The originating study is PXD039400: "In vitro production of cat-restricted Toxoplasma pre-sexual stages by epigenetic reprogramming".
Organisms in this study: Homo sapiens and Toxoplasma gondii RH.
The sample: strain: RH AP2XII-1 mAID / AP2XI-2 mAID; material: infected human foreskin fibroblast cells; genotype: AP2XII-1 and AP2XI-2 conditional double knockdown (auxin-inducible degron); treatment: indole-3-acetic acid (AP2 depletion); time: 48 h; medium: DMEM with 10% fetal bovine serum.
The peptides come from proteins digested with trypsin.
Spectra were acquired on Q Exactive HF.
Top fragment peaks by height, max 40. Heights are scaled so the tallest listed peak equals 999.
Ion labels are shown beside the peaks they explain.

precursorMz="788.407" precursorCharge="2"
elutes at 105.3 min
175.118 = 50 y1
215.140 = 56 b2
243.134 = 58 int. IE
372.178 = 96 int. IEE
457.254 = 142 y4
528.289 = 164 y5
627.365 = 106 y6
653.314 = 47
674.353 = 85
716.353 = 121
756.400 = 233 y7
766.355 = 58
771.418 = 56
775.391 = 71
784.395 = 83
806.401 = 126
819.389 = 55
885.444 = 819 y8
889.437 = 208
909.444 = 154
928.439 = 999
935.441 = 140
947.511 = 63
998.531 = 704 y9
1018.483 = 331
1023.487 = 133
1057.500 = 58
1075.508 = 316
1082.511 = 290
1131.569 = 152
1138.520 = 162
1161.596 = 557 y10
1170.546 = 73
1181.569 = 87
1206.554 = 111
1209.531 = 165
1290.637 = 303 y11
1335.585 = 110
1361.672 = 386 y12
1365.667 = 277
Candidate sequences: {"LTAEYIEEVAGPQR": 0.99}
Modified residues: none
Intensity explained: 45%
Backbone bonds with an ion: 10 of 13
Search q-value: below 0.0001
Source protein: TPR domain-containing protein (BN1205_025910, B9Q5V3)
Protein positions: 782-795
Taxon: Toxoplasma gondii
Neutral mass: 1574.799 Da
Residues the ladder does not order: L1-T2, G11-Q13